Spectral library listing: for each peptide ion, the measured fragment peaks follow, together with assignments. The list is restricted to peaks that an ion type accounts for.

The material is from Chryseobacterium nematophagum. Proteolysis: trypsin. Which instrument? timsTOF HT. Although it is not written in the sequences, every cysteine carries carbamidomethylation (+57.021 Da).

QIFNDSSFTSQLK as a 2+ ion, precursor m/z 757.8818
1273.608=1.00 y11,
897.463=0.76 y8,
1012.496=0.59 y9,
1126.541=0.48 y10,
810.436=0.46 y7,
723.402=0.45 y6,
475.290=0.29 y4,
576.337=0.26 y5,
600.279=0.18 b5-H2O,
879.454=0.16 y8-H2O,
1256.588=0.16 y11-NH3
Probability: 0.99

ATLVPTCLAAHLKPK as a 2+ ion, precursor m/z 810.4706
1235.695=1.00 y11,
1619.933=0.32 precursor,
268.163=0.12 b3-H2O,
1334.761=0.11 y12,
1138.642=0.07 y10,
286.176=0.06 b3,
357.251=0.04 a4,
693.445=0.04 y6,
372.258=0.03 y3,
1447.840=0.03 y13,
385.247=0.03 b4,
764.469=0.02 y7,
1037.599=0.02 y9,
622.400=0.02 y5,
609.846=0.02 y11-NH3 2+,
877.566=0.02 y8,
1376.766=0.02 b13,
485.339=0.01 y4,
359.140=0.01 int(PTC),
1218.679=0.01 y11-NH3,
393.225=0.01 int(LAAH)
Probability: 0.99

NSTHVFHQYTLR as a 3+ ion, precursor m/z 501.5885
552.315=1.00 y4,
680.375=0.83 y5,
1063.569=0.56 y8,
817.431=0.50 y6,
964.499=0.49 y7,
389.250=0.42 y3,
1388.710=0.35 y11,
1301.678=0.32 y10,
686.328=0.22 b6,
539.259=0.19 b5,
601.323=0.18 y9 2+ isotope,
1183.605=0.18 y9-NH3,
1371.692=0.16 y11-NH3,
663.348=0.14 y5-NH3,
600.817=0.13 y9 2+,
440.189=0.12 b4,
522.227=0.12 b5-NH3,
662.364=0.11 y5-H2O,
400.882=0.11 y9 3+,
800.415=0.11 y6-NH3,
409.221=0.09 y6 2+,
823.380=0.09 b7,
947.473=0.08 y7-NH3,
1370.709=0.08 y11-H2O,
795.394=0.08 a7,
934.411=0.06 b8-NH3,
530.234=0.06 int(HQYT)
Probability: 0.99

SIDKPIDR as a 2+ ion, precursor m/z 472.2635
500.283=1.00 y4,
743.406=0.85 y6,
628.379=0.34 y5,
943.526=0.29 precursor,
726.379=0.07 y6-NH3,
483.256=0.06 y4-NH3,
403.227=0.03 y3,
610.367=0.03 y5-H2O,
316.149=0.03 b3,
725.395=0.03 y6-H2O,
326.172=0.03 int(PID),
856.494=0.01 y7,
769.417=0.01 b7
Probability: 0.99